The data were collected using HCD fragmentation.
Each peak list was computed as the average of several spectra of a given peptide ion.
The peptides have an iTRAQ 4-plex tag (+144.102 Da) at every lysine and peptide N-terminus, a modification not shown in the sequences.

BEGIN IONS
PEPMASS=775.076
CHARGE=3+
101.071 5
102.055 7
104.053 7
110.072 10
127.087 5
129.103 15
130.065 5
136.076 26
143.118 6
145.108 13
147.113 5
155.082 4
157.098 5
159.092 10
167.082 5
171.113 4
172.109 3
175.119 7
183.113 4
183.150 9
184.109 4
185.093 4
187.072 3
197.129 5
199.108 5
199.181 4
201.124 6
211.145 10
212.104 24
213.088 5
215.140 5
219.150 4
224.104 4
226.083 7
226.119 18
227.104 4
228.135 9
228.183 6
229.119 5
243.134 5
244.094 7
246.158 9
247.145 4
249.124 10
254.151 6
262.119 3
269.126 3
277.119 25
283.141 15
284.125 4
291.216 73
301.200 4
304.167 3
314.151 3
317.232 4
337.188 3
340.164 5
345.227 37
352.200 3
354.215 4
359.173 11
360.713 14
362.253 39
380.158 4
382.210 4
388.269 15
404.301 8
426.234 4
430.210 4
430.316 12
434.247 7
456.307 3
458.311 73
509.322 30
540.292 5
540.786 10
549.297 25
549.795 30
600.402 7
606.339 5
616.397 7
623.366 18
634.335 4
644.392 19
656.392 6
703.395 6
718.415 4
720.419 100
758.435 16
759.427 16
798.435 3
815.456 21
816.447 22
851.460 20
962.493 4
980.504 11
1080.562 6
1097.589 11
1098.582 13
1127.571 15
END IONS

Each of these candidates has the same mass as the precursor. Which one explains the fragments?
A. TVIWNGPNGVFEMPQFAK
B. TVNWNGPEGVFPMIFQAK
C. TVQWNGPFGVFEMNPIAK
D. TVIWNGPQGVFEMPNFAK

Choice D (TVIWNGPQGVFEMPNFAK). A count of matched b and y ions gives 9 for A, 4 for B, 4 for C and 17 for D.

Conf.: almost certain
Peak labels: 101.071 = imm(Q), 102.055 = imm(E), 104.053 = imm(M), 127.087 = internal-GP-CO, 129.103 = internal-GV-CO, 145.108 = whole tag, 155.082 = internal-GP, 157.098 = internal-GV, 159.092 = imm(W), 184.109 = internal-PN-CO, 212.104 = internal-PN, 219.150 = internal-VF-CO, 226.119 = internal-PQ, 246.158 = b1+, 247.145 = internal-VF, 249.124 = internal-FE-CO, 262.119 = internal-NF, 269.126 = internal-NGP, 277.119 = internal-FE, 283.141 = internal-GPQ, 291.216 = y1+, 304.167 = internal-GVF, 317.232 = a2+, 340.164 = internal-GPQG, 345.227 = b2+, 352.200 = y5-NH3++, 359.173 = internal-PNF, 360.713 = y5++, 362.253 = y2+, 382.210 = internal-PQGV, 426.234 = y6++, 430.210 = internal-PNFA, 430.316 = a3+, 458.311 = b3+, 509.322 = y3+, 606.339 = y4-NH3+, 616.397 = a4+, 623.366 = y4+, 644.392 = b4+, 703.395 = y5-NH3+, 720.419 = y5+, 758.435 = b5+, 798.435 = b6-NH3+, 815.456 = b6+, 816.447 = b6+ M+1, 851.460 = y6+, 962.493 = y7-H2O+, 980.504 = y7+, 1080.562 = b9-NH3+, 1097.589 = b9+, 1098.582 = b9+ M+1, 1127.571 = y8+